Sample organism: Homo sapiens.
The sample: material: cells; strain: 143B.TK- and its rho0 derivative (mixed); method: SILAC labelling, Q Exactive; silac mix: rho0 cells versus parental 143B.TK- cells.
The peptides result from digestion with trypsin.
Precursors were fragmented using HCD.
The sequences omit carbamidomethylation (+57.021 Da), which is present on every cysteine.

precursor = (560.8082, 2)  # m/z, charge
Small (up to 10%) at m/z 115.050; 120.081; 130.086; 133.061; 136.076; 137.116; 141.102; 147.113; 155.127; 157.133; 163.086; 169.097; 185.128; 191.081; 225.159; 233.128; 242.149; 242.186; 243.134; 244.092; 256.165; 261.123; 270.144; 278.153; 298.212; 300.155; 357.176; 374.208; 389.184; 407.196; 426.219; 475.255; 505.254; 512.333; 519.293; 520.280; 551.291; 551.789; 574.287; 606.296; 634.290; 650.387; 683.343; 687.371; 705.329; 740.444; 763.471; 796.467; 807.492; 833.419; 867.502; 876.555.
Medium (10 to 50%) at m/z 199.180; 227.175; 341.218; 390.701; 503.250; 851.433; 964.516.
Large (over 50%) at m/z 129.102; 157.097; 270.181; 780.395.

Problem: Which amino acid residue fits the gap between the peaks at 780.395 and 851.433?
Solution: The gap equals 71.038 and corresponds to alanine (A), which has a residue mass of 71.037.

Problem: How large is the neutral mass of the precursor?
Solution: The calculation (m/z − 1.00728) × 2 returns 1119.602 Da.

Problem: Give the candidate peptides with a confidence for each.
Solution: [+43.0058]-ILAPYLEMK
Match confidence: 99%

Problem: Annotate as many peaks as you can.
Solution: 147.113 is y1 +K, 278.153 is y2 +M, 407.196 is y3 +E, 520.280 is y4 +L, 683.343 is y5 +Y, 780.395 is y6 +P, 390.701 is y6++, 851.433 is y7 +A, 426.219 is y7++, 964.516 is y8 +L, 157.097 is b1 +[+43.0058]-I, 270.181 is b2 +L, 341.218 is b3 +A, 130.086 is y1-NH3, 261.123 is y2-NH3, 389.184 is y3-H2O, 503.250 is y4-NH3, 833.419 is y7-H2O, 129.102 is a1, 242.186 is a2, 141.102 is int AP-CO, 157.133 is int LA-CO, 169.097 is int AP, 185.128 is int LA, 243.134 is int LE, 374.208 is int PYL, 634.290 is int PYLEM, 136.076 is imm. Y

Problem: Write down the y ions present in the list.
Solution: y1, y2, y3, y4, y5, y6, y7 and y8.

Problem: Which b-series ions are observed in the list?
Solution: b1, b2 and b3.

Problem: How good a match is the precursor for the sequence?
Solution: The calculated m/z equals 560.8072; accordingly, the error equals +1.8 ppm.